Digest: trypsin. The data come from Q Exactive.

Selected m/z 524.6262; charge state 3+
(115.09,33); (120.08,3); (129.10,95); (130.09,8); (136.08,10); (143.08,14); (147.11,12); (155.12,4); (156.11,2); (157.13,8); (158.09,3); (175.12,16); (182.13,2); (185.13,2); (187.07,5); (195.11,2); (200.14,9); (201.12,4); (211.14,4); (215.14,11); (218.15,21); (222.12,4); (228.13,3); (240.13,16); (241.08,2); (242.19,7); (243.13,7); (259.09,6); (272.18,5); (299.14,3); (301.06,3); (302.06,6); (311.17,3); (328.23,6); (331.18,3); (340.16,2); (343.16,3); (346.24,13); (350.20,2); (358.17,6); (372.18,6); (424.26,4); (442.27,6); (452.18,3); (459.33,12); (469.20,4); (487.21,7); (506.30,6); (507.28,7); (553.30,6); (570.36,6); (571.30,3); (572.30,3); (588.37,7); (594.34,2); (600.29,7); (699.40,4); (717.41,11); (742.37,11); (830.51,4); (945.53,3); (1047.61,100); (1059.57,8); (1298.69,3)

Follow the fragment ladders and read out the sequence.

The precursor ion (m/z 524.6262, charge 3+) has a neutral mass of 1570.857 Da.

y series, C-terminal end first, starting from the mass of water plus a proton (19.018):
y1 147.11: +128.09 = K
y2 218.15: +71.04 = A
y3 346.24: +128.09 = K
y4 459.33: +113.09 = L/I
y5 588.37: +129.04 = E
y6 717.41: +129.04 = E
y8 945.53: +228.12 = tentatively D + L/I, or E + V, order unknown
y9 1059.57: +114.04 = N
Last y ion to MH+: 512.29 = a stretch of undetermined residues

b ladder (N-terminus first), start = proton (1.007):
b2 143.08: +142.07 = a mass that would fit A + A
b(n) 742.37: +599.29 = a stretch of undetermined residues

Between the cleavages of b 143.08 and y 1059.57, by the precursor mass: 370.22 = a stretch of undetermined residues
Between the cleavages of b 742.37 and y 945.53, by the precursor mass: 115.03 = D
Between the cleavages of b 742.37 and y 717.41, by the precursor mass: 113.09 = L/I

What the steps support is (142.07 Da)(370.22 Da)NDLEELKAK; they leave the rest open. I and L are not distinguished.

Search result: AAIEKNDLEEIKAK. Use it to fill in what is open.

AA accounts for the 142.07 gap (calc. 142.074).
IEK accounts for the 370.22 gap (calc. 370.222).
Whole peptide: calculated 1570.857 Da, measured 1570.857.

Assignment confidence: confident
Identified fragments: a_2 at 115.09; y_1-H2O at 129.10; y_1-NH3 at 130.09; b_2 at 143.08; y_1 at 147.11; y_2-H2O at 200.14; y_2-NH3 at 201.12; y_2 at 218.15; y_3-H2O at 328.23; internal NDL at 343.16; y_3 at 346.24; y_6-H2O 2+ at 350.20; internal KND at 358.17; internal LEE at 372.18; internal AIEK at 442.27; y_4 at 459.33; y_5-H2O at 570.36; y_5 at 588.37; y_10 2+ at 594.34; y_6-H2O at 699.40; y_6 at 717.41; b_7 at 742.37; y_8 at 945.53; y_9 at 1059.57; y_11-H2O at 1298.69